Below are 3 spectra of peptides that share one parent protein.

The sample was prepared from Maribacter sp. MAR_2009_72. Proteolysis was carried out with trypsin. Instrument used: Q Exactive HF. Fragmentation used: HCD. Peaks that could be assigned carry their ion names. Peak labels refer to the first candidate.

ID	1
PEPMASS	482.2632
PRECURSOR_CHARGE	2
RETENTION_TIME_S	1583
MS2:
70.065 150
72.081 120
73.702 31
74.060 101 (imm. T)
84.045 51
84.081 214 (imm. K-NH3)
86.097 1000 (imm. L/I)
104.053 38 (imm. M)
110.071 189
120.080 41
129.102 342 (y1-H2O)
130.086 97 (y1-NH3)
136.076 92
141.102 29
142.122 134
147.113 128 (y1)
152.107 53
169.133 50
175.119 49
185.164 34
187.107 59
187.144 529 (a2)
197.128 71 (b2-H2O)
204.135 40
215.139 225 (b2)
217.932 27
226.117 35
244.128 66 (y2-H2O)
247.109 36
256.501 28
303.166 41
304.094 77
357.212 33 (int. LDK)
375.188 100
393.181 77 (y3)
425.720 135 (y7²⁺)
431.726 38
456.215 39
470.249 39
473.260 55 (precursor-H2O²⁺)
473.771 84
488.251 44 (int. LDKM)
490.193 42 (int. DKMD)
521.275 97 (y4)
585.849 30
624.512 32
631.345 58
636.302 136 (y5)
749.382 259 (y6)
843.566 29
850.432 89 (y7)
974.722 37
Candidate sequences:
* LTLDKMDK: 99%

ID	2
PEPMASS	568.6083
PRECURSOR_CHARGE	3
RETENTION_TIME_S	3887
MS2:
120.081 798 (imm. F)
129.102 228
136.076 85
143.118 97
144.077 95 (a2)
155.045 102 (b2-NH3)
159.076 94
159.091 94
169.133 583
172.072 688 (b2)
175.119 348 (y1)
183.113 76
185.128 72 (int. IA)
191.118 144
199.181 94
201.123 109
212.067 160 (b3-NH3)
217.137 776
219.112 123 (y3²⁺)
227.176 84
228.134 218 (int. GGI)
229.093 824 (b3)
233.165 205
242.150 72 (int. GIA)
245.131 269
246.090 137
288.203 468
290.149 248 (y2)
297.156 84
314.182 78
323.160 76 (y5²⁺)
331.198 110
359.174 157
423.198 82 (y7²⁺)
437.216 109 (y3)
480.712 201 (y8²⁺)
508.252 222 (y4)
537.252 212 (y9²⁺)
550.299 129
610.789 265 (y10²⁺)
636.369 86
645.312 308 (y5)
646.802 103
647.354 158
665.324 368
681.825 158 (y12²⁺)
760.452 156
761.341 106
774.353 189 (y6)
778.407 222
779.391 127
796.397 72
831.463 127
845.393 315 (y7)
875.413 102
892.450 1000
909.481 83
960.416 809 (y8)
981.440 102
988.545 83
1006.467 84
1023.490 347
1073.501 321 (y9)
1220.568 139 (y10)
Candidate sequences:
* NGGIAAFIDAEHAFDR: 99%
Further peaks fit a co-eluting peptide: IMNLDRFDI (2+, m/z 568.79): 245.131 = b2, 359.174 = b3, 550.299 = y4, 665.324 = y5, 778.407 = y6, 892.450 = y7, 1023.490 = y8

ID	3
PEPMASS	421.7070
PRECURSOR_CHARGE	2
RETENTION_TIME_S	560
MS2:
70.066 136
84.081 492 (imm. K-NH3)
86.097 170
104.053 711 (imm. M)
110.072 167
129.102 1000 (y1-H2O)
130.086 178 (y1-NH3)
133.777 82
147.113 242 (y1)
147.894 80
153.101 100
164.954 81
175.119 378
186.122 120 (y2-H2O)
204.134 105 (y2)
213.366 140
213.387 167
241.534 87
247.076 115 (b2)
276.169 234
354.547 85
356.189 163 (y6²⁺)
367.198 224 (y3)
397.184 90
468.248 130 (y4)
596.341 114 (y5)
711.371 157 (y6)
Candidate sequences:
* MDKTYGK: 99%

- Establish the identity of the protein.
  Protein RecA (recA, A0A1H4LBG6, Maribacter dokdonensis).

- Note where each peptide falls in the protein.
  LTLDKMDK (14-21), MDKTYGK (19-25), NGGIAAFIDAEHAFDR (88-103).

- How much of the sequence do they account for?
  Coverage by residue: 28 of 335 (8%).